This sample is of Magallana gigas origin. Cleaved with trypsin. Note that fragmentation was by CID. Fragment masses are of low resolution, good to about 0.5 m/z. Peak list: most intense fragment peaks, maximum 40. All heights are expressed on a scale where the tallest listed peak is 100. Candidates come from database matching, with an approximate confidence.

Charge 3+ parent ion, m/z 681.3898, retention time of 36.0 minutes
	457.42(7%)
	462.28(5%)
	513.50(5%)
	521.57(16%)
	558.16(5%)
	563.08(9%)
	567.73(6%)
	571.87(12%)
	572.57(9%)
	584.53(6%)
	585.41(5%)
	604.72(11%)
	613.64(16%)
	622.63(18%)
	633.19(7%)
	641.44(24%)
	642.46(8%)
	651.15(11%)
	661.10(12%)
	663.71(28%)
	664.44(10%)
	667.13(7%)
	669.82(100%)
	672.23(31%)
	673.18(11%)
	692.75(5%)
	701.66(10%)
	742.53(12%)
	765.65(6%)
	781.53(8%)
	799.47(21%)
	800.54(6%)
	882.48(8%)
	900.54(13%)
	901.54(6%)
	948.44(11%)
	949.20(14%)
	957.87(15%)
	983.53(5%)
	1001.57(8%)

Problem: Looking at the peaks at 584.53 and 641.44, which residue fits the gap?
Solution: They sit 56.91 apart, and that matches glycine (G) (residue mass 57.02).

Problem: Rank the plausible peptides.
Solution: KTQVKEDVLTTGTGAPVGLK
Confidence: confident, 99%
Lower-ranked matches: none in contention

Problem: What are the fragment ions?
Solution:
457.42,b4
513.50,y5
521.57,b9++
558.16,y12++
563.08,b10-H2O++
571.87,b10++
584.53,y6
622.63,b11++
641.44,y7
642.46,y7 13C
651.15,b12++
701.66,b13++
742.53,y8
765.65,b15++
781.53,y9-H2O
799.47,y9
800.54,y9 13C
900.54,y10
901.54,y10 13C
948.44,b19++ or y19-H2O++
957.87,y19++
983.53,y11-H2O
1001.57,y11

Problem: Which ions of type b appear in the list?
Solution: b4, b9, b10, b11, b12, b13 and b15.